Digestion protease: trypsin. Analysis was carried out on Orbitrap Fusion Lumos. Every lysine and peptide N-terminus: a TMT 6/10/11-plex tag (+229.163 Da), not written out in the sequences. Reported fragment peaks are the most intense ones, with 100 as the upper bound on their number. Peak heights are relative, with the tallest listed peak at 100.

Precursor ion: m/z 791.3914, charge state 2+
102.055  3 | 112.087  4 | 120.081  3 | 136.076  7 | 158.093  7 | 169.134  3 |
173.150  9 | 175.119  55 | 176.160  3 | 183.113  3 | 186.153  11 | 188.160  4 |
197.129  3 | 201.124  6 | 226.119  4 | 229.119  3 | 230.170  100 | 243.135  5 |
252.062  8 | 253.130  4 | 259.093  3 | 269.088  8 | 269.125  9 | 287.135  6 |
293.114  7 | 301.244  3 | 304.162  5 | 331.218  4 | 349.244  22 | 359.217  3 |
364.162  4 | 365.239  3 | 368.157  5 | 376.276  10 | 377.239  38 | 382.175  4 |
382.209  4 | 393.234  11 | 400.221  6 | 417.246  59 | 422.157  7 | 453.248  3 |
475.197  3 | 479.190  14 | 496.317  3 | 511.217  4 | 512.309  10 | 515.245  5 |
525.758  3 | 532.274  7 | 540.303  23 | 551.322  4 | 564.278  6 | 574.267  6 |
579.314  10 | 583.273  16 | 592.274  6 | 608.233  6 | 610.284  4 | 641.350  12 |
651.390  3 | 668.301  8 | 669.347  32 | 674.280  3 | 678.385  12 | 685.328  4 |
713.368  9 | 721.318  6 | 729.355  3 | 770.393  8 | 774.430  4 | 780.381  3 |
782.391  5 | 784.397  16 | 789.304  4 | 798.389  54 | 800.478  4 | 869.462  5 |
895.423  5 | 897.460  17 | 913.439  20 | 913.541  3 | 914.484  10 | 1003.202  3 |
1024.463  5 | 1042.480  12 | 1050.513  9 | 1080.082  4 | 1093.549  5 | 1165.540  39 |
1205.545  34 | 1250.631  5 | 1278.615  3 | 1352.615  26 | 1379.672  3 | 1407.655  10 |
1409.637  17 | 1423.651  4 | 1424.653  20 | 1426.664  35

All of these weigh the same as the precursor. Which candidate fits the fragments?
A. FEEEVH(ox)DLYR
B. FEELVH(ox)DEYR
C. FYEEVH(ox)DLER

The answer is C, FYEEVH(ox)DLER.

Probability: 0.90
Assigned peaks: imm E at 102.055, imm R-NH3 at 112.087, imm F at 120.081, imm Y at 136.076, y1-NH3 at 158.093, y1 at 175.119, int. EV-CO at 201.124, int. EV at 229.119, cleaved tag at 230.170, int. LE at 243.135, int. VH(ox) at 253.130, int. EE at 259.093, int. H(ox)D at 269.088, y2-NH3 at 287.135, int. YE at 293.114, y2 at 304.162, a1 at 349.244, int. EVH(ox)-H2O at 364.162, int. VH(ox)D at 368.157, b1 at 377.239, int. EVH(ox) at 382.175, y3-NH3 at 400.221, y3 at 417.246, int. YEE at 422.157, int. EEVH(ox) at 511.217, a2 at 512.309, y4-NH3 at 515.245, b6²⁺ at 525.758, y4 at 532.274, b2 at 540.303, b7-H2O²⁺ at 574.267, b7²⁺ at 583.273, a3 at 641.350, y5-NH3 at 668.301, b3 at 669.347, y5 at 685.328, a4 at 770.393, b4-H2O at 780.381, precursor-H2O²⁺ at 782.391, y6 at 784.397, b4 at 798.389, a5 at 869.462, y7-H2O at 895.423, b5 at 897.460, y7 at 913.439, y8-H2O at 1024.463, y8 at 1042.480, b6 at 1050.513, b7 at 1165.540, y9 at 1205.545, a8 at 1250.631, b8 at 1278.615, a9 at 1379.672, b9 at 1407.655